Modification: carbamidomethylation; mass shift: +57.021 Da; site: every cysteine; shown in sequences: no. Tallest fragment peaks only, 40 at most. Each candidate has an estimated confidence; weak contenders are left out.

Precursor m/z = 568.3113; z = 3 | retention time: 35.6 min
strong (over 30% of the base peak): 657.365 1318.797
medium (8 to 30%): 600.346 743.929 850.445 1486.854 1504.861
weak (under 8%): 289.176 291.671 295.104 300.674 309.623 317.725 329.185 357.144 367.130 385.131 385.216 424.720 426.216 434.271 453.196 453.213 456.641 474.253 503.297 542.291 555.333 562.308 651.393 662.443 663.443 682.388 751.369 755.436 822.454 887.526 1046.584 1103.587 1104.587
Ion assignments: {"y6-18(2+)": 291.671, "y6(2+)": 300.674, "y7(2+)": 329.185, "b4-18": 367.130, "b4": 385.131, "b9(2+)": 474.253, "y5": 503.297, "prec-18(3+)": 562.308, "y6": 600.346, "y13-17(2+)": 651.393, "y7": 657.365, "y15(2+)": 743.929, "b7": 751.369, "a8": 822.454, "b8": 850.445, "b11": 1103.587, "b11+i": 1104.587, "y13": 1318.797, "y15": 1486.854}
ID: DTGE(-h2o)PIRVPVGPGTLGR, 0.80; DT(-h2o)GEPIRVPVGPGTLGR, 0.05; something else, 0.15
Organism: Caulobacter vibrioides
Neutral mass: 1701.912 Da

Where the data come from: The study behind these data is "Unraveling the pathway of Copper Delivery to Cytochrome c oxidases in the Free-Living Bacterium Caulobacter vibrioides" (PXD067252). Species of origin: Caulobacter vibrioides NA1000. Experimental condition: strain: NA1000; material: whole cells. enzyme=trypsin. Note that the instrument was timsTOF Pro.